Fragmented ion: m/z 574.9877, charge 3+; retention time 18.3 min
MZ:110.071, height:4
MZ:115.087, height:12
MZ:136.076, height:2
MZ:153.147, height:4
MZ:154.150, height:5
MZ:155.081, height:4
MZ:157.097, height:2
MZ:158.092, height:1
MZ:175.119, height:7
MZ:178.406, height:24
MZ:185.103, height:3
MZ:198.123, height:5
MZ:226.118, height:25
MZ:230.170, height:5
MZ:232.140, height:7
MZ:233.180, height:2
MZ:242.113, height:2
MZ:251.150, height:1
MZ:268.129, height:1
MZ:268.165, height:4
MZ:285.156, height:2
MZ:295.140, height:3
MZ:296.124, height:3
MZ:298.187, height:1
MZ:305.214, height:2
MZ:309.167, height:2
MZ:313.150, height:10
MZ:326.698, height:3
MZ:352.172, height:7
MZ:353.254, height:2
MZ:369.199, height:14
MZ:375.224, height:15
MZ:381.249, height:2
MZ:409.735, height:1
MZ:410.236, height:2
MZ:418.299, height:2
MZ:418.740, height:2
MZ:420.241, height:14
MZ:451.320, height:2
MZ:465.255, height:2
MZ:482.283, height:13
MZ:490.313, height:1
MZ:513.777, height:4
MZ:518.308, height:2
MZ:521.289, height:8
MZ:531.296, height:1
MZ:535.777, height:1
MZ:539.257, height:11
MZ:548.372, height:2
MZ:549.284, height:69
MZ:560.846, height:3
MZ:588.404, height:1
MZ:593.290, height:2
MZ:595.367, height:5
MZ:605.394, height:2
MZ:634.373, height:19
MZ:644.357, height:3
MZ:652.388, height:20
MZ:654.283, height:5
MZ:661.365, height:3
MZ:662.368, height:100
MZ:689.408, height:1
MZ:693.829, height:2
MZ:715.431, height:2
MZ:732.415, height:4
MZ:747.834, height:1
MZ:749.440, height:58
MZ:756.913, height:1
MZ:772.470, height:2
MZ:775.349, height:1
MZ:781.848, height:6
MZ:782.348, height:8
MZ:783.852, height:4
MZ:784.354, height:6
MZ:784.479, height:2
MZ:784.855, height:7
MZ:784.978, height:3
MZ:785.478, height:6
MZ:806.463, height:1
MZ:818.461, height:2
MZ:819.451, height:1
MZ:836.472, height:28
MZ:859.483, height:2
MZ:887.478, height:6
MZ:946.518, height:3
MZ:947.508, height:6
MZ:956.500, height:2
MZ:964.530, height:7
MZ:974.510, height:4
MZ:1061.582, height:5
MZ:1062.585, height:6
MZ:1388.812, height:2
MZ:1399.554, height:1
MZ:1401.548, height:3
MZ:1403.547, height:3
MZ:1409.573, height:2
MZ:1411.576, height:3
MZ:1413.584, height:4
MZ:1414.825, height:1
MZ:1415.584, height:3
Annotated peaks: [(110.071, "Imm-H"), (155.081, "internal PG"), (158.092, "y1-NH3"), (175.119, "y1"), (185.103, "y3^2+"), (198.123, "internal PQ-CO"), (226.118, "internal PQ"), (232.140, "y2"), (242.113, "internal SPG"), (251.150, "internal IH"), (268.165, "internal PGL"), (295.140, "internal PQS-H2O"), (298.187, "y5^2+"), (305.214, "intact tag"), (313.150, "internal PQS"), (326.698, "y6^2+"), (352.172, "y3-NH3"), (369.199, "y3"), (375.224, "y7^2+"), (381.249, "internal PGLI"), (409.735, "y8-H2O^2+"), (418.740, "y8^2+"), (420.241, "b1"), (465.255, "y4-NH3"), (482.283, "y4"), (518.308, "internal PGLIH"), (521.289, "a2"), (531.296, "y10^2+"), (549.284, "b2"), (595.367, "y5"), (634.373, "a3"), (644.357, "b3-H2O"), (652.388, "y6"), (662.368, "b3"), (732.415, "y7-NH3"), (749.440, "y7"), (818.461, "y8-H2O"), (819.451, "y8-NH3"), (836.472, "y8"), (859.483, "a5"), (887.478, "b5"), (946.518, "y9-H2O"), (947.508, "y9-NH3"), (956.500, "b6-H2O"), (964.530, "y9"), (974.510, "b6"), (1061.582, "y10"), (1062.585, "y10 isotope")]
Peptide call: (+304.21)-DELPQSPGLIHGR (high, 99%)
Modifications: a TMTpro tag on the N-terminus
Calculated monoisotopic mass: 1721.9385 Da
Error: +1.6 ppm
Explained intensity: 74%
Backbone bonds with an ion: 12 of 12
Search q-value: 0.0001
Species: Homo sapiens

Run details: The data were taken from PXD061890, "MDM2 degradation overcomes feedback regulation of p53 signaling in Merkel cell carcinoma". The sample was obtained from Homo sapiens. The digestion used trypsin. How were the spectra acquired? On Orbitrap Fusion Lumos, using HCD.